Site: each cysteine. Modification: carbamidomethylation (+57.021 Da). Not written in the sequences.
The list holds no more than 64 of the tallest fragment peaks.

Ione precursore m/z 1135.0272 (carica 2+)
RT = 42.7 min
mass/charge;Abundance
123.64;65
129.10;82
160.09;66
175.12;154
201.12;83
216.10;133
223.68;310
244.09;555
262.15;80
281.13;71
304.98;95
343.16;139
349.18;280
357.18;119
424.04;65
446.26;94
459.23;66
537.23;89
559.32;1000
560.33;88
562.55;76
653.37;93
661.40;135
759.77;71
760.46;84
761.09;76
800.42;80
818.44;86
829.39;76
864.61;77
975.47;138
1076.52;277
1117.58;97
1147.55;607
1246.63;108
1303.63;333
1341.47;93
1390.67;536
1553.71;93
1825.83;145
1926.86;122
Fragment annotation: 175.12 = y1, 201.12 = VT internal, 216.10 = a2, 244.09 = b2, 262.15 = y2, 343.16 = b3, 349.18 = y3, 559.32 = y5, 975.47 = y8, 1076.52 = y9, 1147.55 = y10, 1246.63 = y11, 1303.63 = y12, 1390.67 = y13, 1825.83 = y17
Likeliest peptide: NEVTGTNYSGVATCQQPLSSR, high
Share of listed intensity explained: 65%
Cleavages seen: 13 of 20
Protein's organism: Mus musculus
Order taken from the database: N1-E2, G5-Y8, C14-Q16, P17-L18

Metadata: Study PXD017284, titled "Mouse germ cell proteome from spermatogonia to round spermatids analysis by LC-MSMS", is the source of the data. Organism: Mus musculus. Sample conditions: material: male germ cells; fraction: fraction 2. Protease for the digest: trypsin. Acquisition: HCD on Q Exactive HF.